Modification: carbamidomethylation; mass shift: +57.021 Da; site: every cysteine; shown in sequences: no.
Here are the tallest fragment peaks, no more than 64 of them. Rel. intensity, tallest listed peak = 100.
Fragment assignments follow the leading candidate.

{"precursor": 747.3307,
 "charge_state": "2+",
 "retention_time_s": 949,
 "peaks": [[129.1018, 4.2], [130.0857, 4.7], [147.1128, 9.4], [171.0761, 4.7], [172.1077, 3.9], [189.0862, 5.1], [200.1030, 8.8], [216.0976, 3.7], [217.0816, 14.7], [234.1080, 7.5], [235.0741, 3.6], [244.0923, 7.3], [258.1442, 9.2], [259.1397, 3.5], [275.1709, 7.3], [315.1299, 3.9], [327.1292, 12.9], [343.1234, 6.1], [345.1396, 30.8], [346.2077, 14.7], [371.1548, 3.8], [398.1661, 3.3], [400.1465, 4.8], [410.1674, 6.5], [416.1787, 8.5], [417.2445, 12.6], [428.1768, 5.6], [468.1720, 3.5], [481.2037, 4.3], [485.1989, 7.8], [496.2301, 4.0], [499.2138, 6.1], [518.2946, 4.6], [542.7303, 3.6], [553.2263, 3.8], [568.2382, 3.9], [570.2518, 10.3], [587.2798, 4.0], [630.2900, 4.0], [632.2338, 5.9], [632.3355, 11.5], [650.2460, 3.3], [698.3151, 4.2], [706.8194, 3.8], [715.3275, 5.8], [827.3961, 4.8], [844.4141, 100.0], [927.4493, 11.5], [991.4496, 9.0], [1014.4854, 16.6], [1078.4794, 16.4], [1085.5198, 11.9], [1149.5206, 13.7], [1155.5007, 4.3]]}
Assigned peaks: 147.1128 (y1 +K) | 275.1709 (y2 +Q) | 346.2077 (y3 +A) | 417.2445 (y4 +A) | 518.2946 (y5 +T) | 632.3355 (y6 +N) | 844.4141 (y8 +PD) | 991.4496 (y9 +M(ox)) | 496.2301 (y9++) | 1078.4794 (y10 +S) | 1149.5206 (y11 +A) | 217.0816 (b2 +TD) | 345.1396 (b3 +Q) | 416.1787 (b4 +A) | 650.2460 (b6 +SM(ox)) | 129.1018 (y1-H2O) | 130.0857 (y1-NH3) | 258.1442 (y2-NH3) | 827.3961 (y8-NH3) | 927.4493 (y9-CH4SO) | 1014.4854 (y10-CH4SO) | 1085.5198 (y11-CH4SO) | 630.2900 (y12-H2O++) | 327.1292 (b3-H2O) | 398.1661 (b4-H2O) | 485.1989 (b5-H2O) | 632.2338 (b6-H2O) | 189.0862 (a2) | 715.3275 (precursor-CH4SO++) | 172.1077 (QA-CO internal) | 200.1030 (QA internal) | 216.0976 (NT internal) | 235.0741 (SM(ox) internal) | 244.0923 (DQ internal) | 315.1299 (DQA internal) | 428.1768 (PDNT internal) | 499.2138 (PDNTA internal) | 570.2518 (PDNTAA internal)
Best candidate: TDQASM(ox)PDNTAAQK [99%]
Precursor mass error: +0.3 ppm
Precursor neutral mass: 1492.647 Da

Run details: Organism(s): Homo sapiens. Fragmentation | HCD.